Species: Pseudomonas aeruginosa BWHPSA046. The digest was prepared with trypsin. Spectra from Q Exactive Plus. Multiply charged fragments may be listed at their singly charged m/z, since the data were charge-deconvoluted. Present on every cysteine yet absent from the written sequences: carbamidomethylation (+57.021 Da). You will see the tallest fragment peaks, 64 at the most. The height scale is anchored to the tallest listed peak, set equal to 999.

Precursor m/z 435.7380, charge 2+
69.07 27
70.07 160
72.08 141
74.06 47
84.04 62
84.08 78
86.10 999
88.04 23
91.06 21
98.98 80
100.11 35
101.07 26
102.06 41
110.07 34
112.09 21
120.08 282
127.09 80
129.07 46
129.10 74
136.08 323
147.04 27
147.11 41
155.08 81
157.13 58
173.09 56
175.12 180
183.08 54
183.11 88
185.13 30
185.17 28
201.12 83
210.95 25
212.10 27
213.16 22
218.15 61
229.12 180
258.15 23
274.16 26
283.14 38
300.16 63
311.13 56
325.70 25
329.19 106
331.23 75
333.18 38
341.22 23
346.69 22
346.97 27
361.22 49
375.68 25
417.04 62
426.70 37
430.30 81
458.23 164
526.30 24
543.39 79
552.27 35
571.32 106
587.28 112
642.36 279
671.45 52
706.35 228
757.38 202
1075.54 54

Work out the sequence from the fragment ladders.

The precursor ion (m/z 435.7380, charge 2+) has a neutral mass of 869.461 Da.

The y-ion series, read from the C-terminus, with a start of 19.018 (water plus a proton):
y1 175.12: +156.10 = R
y3 329.19: +154.07 = a mass that would fit G + P
y4 458.23: +129.04 = E
y5 571.32: +113.09 = L/I
y6 642.36: +71.04 = A
y7 757.38: +115.02 = D
From the final y ion to the full peptide (MH+): 113.09 = L/I

b ions read from the N-terminal end; the starting point is a proton (1.007):
b2 229.12: +228.11 = a mass that would fit D + L/I, or E + V, or M + P
b3 300.16: +71.04 = A

The steps fix LDALE(154.07 Da)R, where a mass stands for residues that they leave open. Any L could be I.

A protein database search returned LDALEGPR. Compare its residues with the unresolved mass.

154.07 = GP (calculated 154.074)
Peptide mass: 869.461 Da (calculated).

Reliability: secure
Fragment assignments:
70.07: immonium P
84.04: immonium E-H2O
86.10: immonium L/I
88.04: immonium D
102.06: immonium E
112.09: immonium R-NH3
127.09: internal GP-CO
155.08: internal GP
157.13: internal AL-CO
175.12: y1+
185.13: internal AL
201.12: a2+
229.12: b2+
300.16: b3+
329.19: y3+
458.23: y4+
571.32: y5+
642.36: y6+
757.38: y7+